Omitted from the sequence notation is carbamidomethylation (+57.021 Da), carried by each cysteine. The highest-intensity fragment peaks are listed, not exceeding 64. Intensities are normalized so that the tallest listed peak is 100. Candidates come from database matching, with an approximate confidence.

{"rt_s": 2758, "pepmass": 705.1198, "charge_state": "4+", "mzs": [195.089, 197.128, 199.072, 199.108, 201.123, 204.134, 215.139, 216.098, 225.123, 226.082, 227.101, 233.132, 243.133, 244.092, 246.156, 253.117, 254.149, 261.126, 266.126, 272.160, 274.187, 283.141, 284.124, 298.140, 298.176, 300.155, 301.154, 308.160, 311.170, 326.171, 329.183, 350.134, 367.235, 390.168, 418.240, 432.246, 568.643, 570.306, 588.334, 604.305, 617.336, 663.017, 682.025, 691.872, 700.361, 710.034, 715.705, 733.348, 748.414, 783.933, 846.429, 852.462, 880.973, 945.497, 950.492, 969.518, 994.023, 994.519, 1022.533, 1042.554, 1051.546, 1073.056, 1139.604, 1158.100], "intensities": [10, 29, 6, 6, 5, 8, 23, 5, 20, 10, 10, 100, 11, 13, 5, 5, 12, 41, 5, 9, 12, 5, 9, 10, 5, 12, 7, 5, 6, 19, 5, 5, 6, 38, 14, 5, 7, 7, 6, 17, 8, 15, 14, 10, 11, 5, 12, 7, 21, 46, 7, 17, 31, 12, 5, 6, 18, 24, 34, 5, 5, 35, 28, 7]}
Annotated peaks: 195.089: internal GH, 197.128: b2-64, 199.108: internal PE-28, 201.123: internal LS, 215.139: internal IT, 225.123: internal IE-18, 227.101: internal PE, 233.132: a2, 243.133: internal IE, 246.156: y2, 254.149: internal GIT-18, 261.126: b2, 266.126: internal GHA, 272.160: internal GIT, 284.124: internal GPE, 300.155: internal ELG, 326.171: b3-64, 329.183: internal GITG, 390.168: b3, 418.240: y4, 568.643: y16^3, 570.306: y11^2, 604.305: y6, 663.017: y19^3, 682.025: y20^3, 691.872: y13^2, 715.705: y21^3, 733.348: y7, 748.414: y14^2, 783.933: y15^2, 846.429: y8, 852.462: y16^2, 880.973: y17^2, 945.497: y9, 994.023: y19^2, 994.519: y19^2 M+1, 1022.533: y20^2, 1042.554: y10, 1073.056: y21^2, 1139.604: y11, 1158.100: y23^2
Ranking: {"M[Oxidation]IELGITGPEGHALSRPPVLEGEATAR": "99%"}
Mass error: +0.4 ppm
Share of listed intensity explained: 83%
Cleavages seen: 19 of 26
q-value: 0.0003
Residues the ladder does not order: M1-I2, G5-I6, P9-E10, S15-R16, G22-E23, A24-T25, A26-R27
Another precursor seems to contribute: ENITSFQGVLDGK [z=2] - 204.134: y2, 244.092: b2, 432.246: y4, 588.334: y6, 950.492: y9, 1051.546: y10

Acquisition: Digestion protease: trypsin. Fragmented by HCD.